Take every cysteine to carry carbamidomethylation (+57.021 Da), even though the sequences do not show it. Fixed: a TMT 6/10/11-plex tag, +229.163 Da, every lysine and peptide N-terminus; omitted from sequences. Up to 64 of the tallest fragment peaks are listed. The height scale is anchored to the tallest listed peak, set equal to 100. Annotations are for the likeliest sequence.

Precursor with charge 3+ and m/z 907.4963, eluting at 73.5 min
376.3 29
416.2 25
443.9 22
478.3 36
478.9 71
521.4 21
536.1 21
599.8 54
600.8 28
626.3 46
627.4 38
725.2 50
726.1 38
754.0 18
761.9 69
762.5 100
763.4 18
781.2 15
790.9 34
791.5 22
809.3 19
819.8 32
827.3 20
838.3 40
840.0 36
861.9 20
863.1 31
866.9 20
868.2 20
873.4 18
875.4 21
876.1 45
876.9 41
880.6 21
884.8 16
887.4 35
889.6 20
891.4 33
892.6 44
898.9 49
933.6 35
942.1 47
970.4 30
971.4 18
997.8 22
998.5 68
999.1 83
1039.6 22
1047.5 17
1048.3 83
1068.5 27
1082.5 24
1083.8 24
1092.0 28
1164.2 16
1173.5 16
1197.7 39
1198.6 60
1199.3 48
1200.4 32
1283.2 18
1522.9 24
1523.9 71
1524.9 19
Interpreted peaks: y1 at 376.3; y3 at 626.3; y4 at 725.2; y5 at 838.3; y7 at 1082.5; y12 at 1522.9; y12++ at 761.9; b2 at 416.2; b7++ at 478.3; b8 at 1068.5; b9 at 1197.7; b13++ at 790.9; b14++ at 819.8; b15++ at 876.1; b17++ at 998.5; b18++ at 1047.5; b15-H2O++ at 866.9
Likeliest peptide: SVPHYAAIEPN[+0.9840]GNGLMIVSYK via the M+1 peak - uncertain / SVPHYAAIEPNGN[+0.9840]GLMIVSYK via the M+1 peak - outside chance / SVPHYAAIEPNGNGLMIVSYK via the M+2 peak - outside chance
A deamidated peptide is hard to tell from a heavier isotope of the unmodified one.
Neutral mass: 2719.467 Da (M+1 peak)

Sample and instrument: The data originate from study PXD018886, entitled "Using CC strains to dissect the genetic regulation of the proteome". The origin of the sample is Mus musculus. Experimental condition: material: liver; strain: Collaborative Cross inbred strains (mixed); mixed: 10 Collaborative Cross mice of both sexes plus pooled reference channel. Proteolytic enzyme: trypsin. Mass spectrometer: Orbitrap Fusion Lumos. Fragmentation method: CID. MS2 resolution: low (0.5 m/z tolerance).